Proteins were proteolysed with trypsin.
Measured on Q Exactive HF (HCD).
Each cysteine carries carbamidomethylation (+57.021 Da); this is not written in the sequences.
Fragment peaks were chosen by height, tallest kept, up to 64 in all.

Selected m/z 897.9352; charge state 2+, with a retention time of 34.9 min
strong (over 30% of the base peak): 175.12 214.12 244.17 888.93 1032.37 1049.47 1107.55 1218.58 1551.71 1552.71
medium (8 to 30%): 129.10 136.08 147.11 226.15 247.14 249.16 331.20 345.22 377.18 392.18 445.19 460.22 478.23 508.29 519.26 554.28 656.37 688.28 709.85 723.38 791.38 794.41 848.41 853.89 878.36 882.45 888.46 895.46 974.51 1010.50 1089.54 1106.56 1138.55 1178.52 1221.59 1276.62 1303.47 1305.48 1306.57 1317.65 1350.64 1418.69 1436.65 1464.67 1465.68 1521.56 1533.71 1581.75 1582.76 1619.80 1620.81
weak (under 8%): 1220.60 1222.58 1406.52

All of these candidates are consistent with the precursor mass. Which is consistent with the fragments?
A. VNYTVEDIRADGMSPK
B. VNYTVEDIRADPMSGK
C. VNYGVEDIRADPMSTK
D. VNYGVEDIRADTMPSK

A
The matched b and y ions number 19 for A, 15 for B, 8 for C and 10 for D.

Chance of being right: 0.99
Ion assignments: 129.10 (y(1)-H2O) | 136.08 (Y immonium) | 147.11 (y(1)) | 214.12 (b(2)) | 226.15 (y(2)-H2O) | 244.17 (y(2)) | 331.20 (y(3)) | 377.18 (b(3)) | 445.19 (int. TVED) | 460.22 (b(4)-H2O) | 478.23 (b(4)) | 519.26 (y(5)) | 709.85 (y(13)++) | 791.38 (y(14)++) | 848.41 (y(15)++) | 888.93 (parent-H2O++) | 974.51 (y(9)) | 1089.54 (y(10)) | 1218.58 (y(11)) | 1276.62 (b(11)) | 1317.65 (y(12)) | 1418.69 (y(13)) | 1464.67 (b(13)) | 1465.68 (b(13) iso1) | 1533.71 (b(14)-H2O) | 1551.71 (b(14)) | 1552.71 (b(14) iso1) | 1581.75 (y(14)) | 1582.76 (y(14) iso1)